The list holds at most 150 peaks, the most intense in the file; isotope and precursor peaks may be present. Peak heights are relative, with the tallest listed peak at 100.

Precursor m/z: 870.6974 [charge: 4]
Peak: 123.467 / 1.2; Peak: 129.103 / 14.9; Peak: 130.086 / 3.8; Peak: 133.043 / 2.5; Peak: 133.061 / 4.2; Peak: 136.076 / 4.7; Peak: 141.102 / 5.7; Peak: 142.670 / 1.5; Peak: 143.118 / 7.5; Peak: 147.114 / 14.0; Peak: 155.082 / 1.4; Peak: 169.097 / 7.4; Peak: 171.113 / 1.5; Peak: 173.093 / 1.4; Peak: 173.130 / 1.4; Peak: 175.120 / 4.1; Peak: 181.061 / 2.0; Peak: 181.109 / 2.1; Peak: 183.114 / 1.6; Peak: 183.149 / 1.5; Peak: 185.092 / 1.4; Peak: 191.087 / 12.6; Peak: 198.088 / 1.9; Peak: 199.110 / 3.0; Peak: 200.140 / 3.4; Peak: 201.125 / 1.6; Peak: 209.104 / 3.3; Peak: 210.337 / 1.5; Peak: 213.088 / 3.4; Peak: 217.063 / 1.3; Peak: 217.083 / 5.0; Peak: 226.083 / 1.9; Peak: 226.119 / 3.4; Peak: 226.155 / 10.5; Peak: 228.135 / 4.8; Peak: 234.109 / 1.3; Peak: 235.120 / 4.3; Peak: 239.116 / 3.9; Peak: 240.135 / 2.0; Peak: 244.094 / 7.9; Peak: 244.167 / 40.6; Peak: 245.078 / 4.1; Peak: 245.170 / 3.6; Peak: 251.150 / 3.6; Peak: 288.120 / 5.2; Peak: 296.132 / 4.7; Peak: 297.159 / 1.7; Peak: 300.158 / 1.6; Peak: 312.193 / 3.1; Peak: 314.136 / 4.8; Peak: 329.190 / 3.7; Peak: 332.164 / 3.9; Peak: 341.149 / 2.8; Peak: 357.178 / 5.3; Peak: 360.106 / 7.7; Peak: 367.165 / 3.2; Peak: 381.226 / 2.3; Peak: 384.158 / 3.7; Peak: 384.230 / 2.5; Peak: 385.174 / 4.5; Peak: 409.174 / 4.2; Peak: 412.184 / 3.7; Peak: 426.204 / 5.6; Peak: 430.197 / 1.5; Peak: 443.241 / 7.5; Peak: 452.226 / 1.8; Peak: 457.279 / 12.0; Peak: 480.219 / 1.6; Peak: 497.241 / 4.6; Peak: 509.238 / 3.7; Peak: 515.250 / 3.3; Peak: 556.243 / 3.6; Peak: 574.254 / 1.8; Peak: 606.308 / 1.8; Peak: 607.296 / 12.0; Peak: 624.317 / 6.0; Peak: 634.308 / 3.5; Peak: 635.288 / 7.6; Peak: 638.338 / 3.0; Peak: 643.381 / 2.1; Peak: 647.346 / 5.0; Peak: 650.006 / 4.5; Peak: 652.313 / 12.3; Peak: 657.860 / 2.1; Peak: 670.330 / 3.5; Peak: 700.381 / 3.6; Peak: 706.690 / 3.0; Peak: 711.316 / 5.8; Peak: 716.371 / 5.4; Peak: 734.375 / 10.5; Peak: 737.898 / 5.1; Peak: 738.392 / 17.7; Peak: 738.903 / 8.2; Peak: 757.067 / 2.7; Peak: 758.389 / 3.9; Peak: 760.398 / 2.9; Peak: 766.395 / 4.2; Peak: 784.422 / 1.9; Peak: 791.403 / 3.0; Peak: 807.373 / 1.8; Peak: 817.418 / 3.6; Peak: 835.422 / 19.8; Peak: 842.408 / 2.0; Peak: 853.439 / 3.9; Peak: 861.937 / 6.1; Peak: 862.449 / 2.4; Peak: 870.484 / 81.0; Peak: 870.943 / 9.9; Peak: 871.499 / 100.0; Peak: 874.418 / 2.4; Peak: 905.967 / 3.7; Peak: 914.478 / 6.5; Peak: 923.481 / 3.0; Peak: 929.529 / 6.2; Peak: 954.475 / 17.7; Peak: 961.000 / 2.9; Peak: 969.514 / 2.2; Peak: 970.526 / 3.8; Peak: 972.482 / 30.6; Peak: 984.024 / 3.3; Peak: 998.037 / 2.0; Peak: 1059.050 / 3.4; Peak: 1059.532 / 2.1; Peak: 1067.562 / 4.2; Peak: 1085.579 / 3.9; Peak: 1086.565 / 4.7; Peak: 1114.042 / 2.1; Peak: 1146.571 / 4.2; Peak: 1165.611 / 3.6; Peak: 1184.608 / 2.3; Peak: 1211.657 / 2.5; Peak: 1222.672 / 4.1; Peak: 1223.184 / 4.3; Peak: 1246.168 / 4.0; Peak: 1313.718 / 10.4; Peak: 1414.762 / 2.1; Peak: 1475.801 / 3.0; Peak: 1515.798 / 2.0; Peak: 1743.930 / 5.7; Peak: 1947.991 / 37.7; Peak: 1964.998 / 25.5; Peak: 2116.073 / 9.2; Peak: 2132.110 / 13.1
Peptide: QDLSAHPDTAPVTGLRPAHPAYVIHTSGSTGTPK, probability 90%
PTMs: none
Formula: C152H239N45O49
Share of listed intensity explained: 48%
Backbone bonds with an ion: 16 of 33
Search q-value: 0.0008
Protein: Tyrocidine synthase 3 (tycC3, A0ABY3YY77)
Species: Streptomyces rimosus
Order taken from the database: Q1-D2, S4-A5, P7-A10, P11-T13, G14-A18, P20-Y22, G28-T32
Fragment ions: 129.10 [y1-18]; 130.09 [y1-17]; 136.08 [imm Y]; 141.10 [int. AP-28]; 143.12 [int. GL-28]; 147.11 [y1]; 155.08 [int. TA-18]; 169.10 [int. AP]; 171.11 [int. GL]; 173.09 [int. TA]; 173.13 [int. LS-28]; 181.11 [int. AH-28]; 183.11 [int. LS-18]; 185.09 [int. PD-28]; 199.11 [int. TP]; 201.13 [int. LS]; 209.10 [int. AH]; 213.09 [int. PD]; 217.08 [int. DT]; 226.08 [b2-18]; 226.16 [y2-18]; 235.12 [int. HP]; 239.12 [int. HT]; 244.09 [b2]; 244.17 [y2]; 245.17 [y2 isotope]; 251.15 [int. IH]; 288.12 [int. DTA]; 314.14 [int. PDT]; 329.19 [a3]; 332.16 [int. PAY]; 357.18 [b3]; 384.23 [y4-18]; 385.17 [int. PDTA]; 426.20 [b4-18]; 497.24 [b5-18]; 515.25 [b5]; 624.32 [a6]; 634.31 [b6-18]; 635.29 [b6-17]; 647.35 [y7]; 652.31 [b6]; 716.37 [y21^3]; 734.38 [y8]; 758.39 [y15^2]; 817.42 [y9-18]; 835.42 [y9]; 853.44 [y17-18^2]; 905.97 [b18-17^2]; 914.48 [b18^2]; 954.48 [y10-18]; 972.48 [y10]; 1067.56 [y11-18]; 1085.58 [y11]; 1165.61 [y23-17^2]; 1184.61 [y12]; 1222.67 [y24^2]; 1223.18 [y24^2 isotope]; 1246.17 [b24-17^2]; 1414.76 [y28^2]; 1515.80 [y15]; 1947.99 [b19-17]; 1965.00 [b19]; 2116.07 [b21-17]

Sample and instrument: Sample origin: Streptomyces rimosus subsp. rimosus. Sample details: material: cells. Enzyme used for proteolysis: trypsin. The instrument in this experiment was Q Exactive HF. The peak lists were processed by MaxQuant, which moves fragments of known charge to their 1+ m/z.